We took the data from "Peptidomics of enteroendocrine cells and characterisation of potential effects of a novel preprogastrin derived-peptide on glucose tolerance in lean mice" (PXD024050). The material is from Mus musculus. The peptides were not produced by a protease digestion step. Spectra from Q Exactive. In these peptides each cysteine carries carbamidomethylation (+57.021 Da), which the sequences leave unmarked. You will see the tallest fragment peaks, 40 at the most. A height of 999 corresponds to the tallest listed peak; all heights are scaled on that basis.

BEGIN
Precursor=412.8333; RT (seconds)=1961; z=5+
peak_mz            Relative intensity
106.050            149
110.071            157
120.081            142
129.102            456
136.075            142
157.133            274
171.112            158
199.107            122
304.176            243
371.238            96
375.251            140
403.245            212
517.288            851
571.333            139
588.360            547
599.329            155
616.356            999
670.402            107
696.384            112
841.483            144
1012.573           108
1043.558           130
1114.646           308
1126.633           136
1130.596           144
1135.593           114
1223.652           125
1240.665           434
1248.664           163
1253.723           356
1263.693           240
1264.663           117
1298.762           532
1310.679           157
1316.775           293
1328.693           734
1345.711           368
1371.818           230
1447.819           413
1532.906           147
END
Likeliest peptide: RFVNVVPTFGKKKGPNANS
ID confidence: 0.90
Alternatives: none close
Molecular formula: C93H150N28O25
Theoretical neutral mass: 2059.1327 Da
Bonds covered: 7 of 18
Order not shown by the fragments: R1-F2, T8-N18
Assignments:
106.050 → y1
120.081 → imm. F
171.112 → internal-PT-CO
199.107 → internal-PT
304.176 → b2
375.251 → a3
403.245 → b3
517.288 → b4
588.360 → a5
599.329 → b5-NH3
616.356 → b5
1043.558 → b9-NH3
1130.596 → y11-NH3
1248.664 → y12
1328.693 → y13-NH3
1345.711 → y13